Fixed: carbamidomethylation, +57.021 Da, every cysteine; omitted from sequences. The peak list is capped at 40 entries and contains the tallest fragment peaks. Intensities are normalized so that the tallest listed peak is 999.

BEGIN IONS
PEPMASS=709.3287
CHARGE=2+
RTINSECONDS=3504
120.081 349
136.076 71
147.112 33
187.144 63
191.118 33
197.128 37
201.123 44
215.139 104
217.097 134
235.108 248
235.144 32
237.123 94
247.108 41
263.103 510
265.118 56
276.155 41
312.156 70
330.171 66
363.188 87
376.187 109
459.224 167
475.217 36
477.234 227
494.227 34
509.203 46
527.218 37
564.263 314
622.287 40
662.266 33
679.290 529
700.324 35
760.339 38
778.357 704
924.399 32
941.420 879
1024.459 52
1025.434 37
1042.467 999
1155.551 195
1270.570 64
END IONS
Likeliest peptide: FDITYVDSNSEK [high, 99%]
Modifications: none; Elemental formula: C62H92N14O24; Calculated mass: 1416.6409 Da; Mass error: +1.4 ppm; Source protein: threonine--tRNA ligase (KIW84_053043, A0A9D5AG57); Residues: 510-521; Protein's organism: Pisum sativum; Residues whose order the peaks leave open: none
Ion assignments: y1 = 147.112 | y2 = 276.155 | y3 = 363.188 | y5 = 564.263 | y6 = 679.290 | y7 = 778.357 | y9 = 1042.467 | y10 = 1155.551 | y11 = 1270.570 | b2 = 263.103 | b3 = 376.187 | b4 = 477.234 | b8 = 941.420 | y6-NH3 = 662.266 | y8-NH3 = 924.399 | y9-H2O = 1024.459 | y9-NH3 = 1025.434 | b4-H2O = 459.224 | b5-H2O = 622.287 | a2 = 235.108 | prec-H2O++ = 700.324 | IT-CO internal = 187.144 | IT-H2O internal = 197.128 | IT internal = 215.139 | TY-CO internal = 237.123 | TY-H2O internal = 247.108 | TY internal = 265.118 | imm(F) = 120.081 | imm(Y) = 136.076

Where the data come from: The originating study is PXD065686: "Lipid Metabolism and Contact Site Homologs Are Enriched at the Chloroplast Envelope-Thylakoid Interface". The sample material stems from Lathyrus oleraceus. Conditions of this sample: material: chloroplast membrane fraction; extract: sucrose gradient membrane fraction, in-gel tryptic digest. The protease here was trypsin. MS used: Orbitrap Eclipse.